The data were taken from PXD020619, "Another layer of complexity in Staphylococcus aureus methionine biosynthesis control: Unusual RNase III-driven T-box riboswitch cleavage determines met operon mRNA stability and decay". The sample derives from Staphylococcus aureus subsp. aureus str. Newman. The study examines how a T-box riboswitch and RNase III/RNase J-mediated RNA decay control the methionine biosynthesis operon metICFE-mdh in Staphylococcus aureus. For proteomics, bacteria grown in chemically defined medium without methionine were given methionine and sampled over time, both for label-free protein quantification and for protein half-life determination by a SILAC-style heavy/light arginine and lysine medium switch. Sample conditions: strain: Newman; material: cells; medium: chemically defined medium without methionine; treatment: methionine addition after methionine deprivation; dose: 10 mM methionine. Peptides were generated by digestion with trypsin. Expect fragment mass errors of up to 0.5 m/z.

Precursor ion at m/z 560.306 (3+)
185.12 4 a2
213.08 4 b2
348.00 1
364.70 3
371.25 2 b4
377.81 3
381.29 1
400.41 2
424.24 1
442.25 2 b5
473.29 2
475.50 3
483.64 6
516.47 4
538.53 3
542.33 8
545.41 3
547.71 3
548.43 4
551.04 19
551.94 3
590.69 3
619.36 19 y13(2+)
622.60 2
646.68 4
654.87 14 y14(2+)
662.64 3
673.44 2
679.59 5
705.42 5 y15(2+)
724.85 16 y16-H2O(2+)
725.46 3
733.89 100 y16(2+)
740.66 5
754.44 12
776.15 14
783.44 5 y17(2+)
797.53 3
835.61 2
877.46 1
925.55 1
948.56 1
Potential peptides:
1) IVGTAGGGM[Oxidation]VAVTVTGHK[Label:13C(6)15N(2)]	probable, 90%
Modifications: oxidation on M9 and a heavy SILAC label on K18
Molecular formula: C65[13C]6H123N19[15N]2O23S
Calculated monoisotopic mass: 1677.8963 Da
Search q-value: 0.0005
Species: Staphylococcus aureus
Neutral mass: 1677.896 Da
Stretches of unproven order: G6-K18